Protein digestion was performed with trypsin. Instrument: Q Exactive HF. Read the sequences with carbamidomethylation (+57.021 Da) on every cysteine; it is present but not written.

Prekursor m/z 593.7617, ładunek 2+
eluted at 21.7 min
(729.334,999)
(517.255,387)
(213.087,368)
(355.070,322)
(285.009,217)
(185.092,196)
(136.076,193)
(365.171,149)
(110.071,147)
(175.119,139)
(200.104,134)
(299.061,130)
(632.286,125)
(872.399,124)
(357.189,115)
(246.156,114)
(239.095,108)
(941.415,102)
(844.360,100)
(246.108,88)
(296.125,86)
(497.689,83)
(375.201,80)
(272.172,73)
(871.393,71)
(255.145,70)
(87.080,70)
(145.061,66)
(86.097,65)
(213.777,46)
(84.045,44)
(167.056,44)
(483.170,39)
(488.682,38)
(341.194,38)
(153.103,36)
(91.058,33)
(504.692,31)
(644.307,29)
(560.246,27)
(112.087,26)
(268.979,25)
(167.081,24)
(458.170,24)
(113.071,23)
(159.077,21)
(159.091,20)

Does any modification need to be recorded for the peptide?
None to report.

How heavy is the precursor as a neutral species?
Neutral mass = 2 × (m/z − 1.00728) = 1185.509 Da.

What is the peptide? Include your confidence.
#1 SGTPDPDMNPR: 0.99

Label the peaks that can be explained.
112.09 is R-NH3 immonium, 145.06 is b2, 159.08 is GT internal, 175.12 is y1, 185.09 is PD-CO internal, 213.09 is PD internal, 246.11 is b3, 255.15 is y2-NH3, 272.17 is y2, 365.17 is y6++, 458.17 is PDMN internal, 517.26 is y4, 632.29 is y5, 729.33 is y6, 844.36 is y7, 941.42 is y8

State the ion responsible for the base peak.
mz=729.334; ion=y6; description=the last 6 residues (PDMNPR), charge 1+

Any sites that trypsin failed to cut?
Missed cleavages: none.

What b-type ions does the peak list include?
b2 and b3.

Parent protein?
Probable transcriptional regulatory protein SAMN04488557_0852 (SAMN04488557_0852, A0A1I7MZI2, Hyphomicrobium facile), residues 38 to 48 (other genes whose proteins hold it: 1).